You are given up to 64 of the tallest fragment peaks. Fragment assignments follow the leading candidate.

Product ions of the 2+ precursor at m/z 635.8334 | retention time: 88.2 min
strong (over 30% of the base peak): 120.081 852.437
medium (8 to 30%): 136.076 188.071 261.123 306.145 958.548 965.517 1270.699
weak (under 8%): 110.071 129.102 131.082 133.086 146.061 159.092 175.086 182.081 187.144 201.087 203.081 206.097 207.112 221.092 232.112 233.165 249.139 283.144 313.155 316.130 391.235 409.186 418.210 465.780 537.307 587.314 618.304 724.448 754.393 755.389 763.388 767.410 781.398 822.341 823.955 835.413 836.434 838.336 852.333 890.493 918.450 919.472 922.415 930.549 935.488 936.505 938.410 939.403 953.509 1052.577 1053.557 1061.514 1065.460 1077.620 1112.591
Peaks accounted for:
y6 755.389
y7 +P 852.437
y8 +L 965.517
y9 +F 1112.591
b3 +SAF 306.145
b6 +LPA 587.314
b8 +RF 890.493
b9 +Y 1053.557
y2-17 201.087
y7-17 835.413
y7-17^2 418.210
a2 131.082
internal-PARFYQ 763.388
imm. F 120.081
imm. Y 136.076
Candidates:
1. SAFLPARFYQA [0.99]
Modified residues: none; Formula: C61H87N15O15; Precursor mass error: +1.3 ppm; Bond coverage: 7 of 10; Protein: 1-acyl-sn-glycerol-3-phosphate acyltransferase epsilon (AGPAT5, Q9NUQ2); Measured neutral mass: 1269.652 Da

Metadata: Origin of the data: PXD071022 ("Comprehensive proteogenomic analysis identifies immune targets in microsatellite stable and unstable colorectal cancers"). The sample was sourced from Homo sapiens. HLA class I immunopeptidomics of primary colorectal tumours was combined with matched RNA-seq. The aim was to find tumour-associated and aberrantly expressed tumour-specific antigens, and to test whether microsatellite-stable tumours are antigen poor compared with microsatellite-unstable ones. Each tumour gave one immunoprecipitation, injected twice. Conditions of this sample: material: primary tumor tissue (colon); clinical group: colorectal adenocarcinoma; extract: HLA class I peptides (W6/32 immunoprecipitation). No protease was added before measurement. Run on Orbitrap Ascend.